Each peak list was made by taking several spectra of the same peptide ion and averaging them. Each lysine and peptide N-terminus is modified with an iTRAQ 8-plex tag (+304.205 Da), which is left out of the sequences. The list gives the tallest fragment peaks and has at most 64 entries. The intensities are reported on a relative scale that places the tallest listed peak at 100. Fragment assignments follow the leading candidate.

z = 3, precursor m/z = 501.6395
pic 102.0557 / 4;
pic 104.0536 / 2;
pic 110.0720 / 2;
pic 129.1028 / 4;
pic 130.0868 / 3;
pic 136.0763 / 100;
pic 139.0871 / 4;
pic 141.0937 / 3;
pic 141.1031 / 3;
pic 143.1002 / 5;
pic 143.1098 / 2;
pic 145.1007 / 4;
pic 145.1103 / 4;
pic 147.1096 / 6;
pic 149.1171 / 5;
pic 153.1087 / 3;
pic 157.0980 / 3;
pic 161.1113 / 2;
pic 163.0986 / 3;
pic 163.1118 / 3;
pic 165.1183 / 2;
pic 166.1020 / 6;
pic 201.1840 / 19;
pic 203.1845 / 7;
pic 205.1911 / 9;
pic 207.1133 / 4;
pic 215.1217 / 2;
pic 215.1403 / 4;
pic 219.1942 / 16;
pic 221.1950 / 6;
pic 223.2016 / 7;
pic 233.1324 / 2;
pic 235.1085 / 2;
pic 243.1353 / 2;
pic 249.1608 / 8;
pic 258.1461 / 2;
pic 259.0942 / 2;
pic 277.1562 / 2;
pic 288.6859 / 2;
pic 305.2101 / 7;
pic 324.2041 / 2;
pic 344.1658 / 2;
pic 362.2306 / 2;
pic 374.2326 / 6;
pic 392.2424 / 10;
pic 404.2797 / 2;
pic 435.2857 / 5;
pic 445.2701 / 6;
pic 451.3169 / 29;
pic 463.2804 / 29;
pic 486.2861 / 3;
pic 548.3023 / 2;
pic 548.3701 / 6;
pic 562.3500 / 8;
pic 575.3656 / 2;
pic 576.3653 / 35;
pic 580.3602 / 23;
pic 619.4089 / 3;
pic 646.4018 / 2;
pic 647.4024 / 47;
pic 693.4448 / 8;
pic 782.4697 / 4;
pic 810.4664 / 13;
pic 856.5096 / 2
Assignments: 451.3169 y1; 580.3602 y2; 693.4448 y3; 856.5096 y4; 392.2424 b1; 463.2804 b2; 576.3653 b3; 647.4024 b4; 810.4664 b5; 562.3500 y2-H2O; 445.2701 b2-H2O; 435.2857 a2; 548.3701 a3; 619.4089 a4; 782.4697 a5; 207.1133 AY-CO internal; 215.1403 LE-CO internal; 235.1085 AY internal; 243.1353 LE internal; 249.1608 YL-CO internal; 277.1562 YL internal; 102.0557 imm(E); 136.0763 imm(Y); 305.2101 cleaved tag
Rank 1: SALAYLEK, confident
Molecular formula: C55[13C]14H115N15[15N]2O19 | Calculated mass: 1501.8966 Da | Share of listed intensity explained: 68% | Organism: Escherichia coli | Order not fixed by the main ion series: none

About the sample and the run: The analysed material came from Escherichia coli. Fragmentation mode: HCD.